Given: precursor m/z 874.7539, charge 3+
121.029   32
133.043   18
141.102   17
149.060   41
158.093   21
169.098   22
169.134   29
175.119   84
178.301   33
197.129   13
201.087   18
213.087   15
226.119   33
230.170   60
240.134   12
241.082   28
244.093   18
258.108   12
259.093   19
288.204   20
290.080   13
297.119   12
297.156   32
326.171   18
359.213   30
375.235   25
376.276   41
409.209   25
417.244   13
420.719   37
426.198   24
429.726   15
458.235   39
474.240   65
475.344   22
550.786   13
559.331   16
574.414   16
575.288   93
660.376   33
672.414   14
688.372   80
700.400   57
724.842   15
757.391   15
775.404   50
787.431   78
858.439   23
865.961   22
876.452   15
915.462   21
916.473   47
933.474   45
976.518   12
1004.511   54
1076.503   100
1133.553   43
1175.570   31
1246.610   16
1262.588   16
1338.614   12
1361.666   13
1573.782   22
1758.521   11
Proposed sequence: [TMT6plex]-EDTLSTGAEENAVC[Carbamidomethyl]ESPVETVR
ID confidence: 99%
Precursor mass error: +2.6 ppm
Measured neutral mass: 2621.240 Da
Residues the ladder does not order: P17-E19, T20-V21
Peak assignments:
175.119: y1
375.235: y3
700.400: y6
787.431: y7
916.473: y8
1076.503: y9
1175.570: y10
1246.610: y11
359.213: b1
474.240: b2
575.288: b3
688.372: b4
775.404: b5
876.452: b6
933.474: b7
1004.511: b8
1133.553: b9
1262.588: b10
158.093: y1-NH3
757.391: b5-H2O
858.439: b6-H2O
915.462: b7-H2O
660.376: a4
976.518: a8
169.134: int(PV-CO)
197.129: int(PV)
201.087: int(AE)
241.082: int(EE-H2O)
244.093: int(EN)
258.108: int(GAE)
259.093: int(EE)
290.080: int(C[Carbamidomethyl]E)
326.171: int(PVE)
133.043: immonium C(cam)
230.170: whole tag

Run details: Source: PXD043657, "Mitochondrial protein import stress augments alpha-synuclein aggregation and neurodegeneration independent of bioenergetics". Organism(s): Mus musculus. Recorded for this sample: material: spinal cord, Triton X-100 insoluble fraction; extract: 0.5% Triton X-100 insoluble fraction. Proteins were subjected to digestion with trypsin. MS/MS acquired on Orbitrap Fusion Lumos.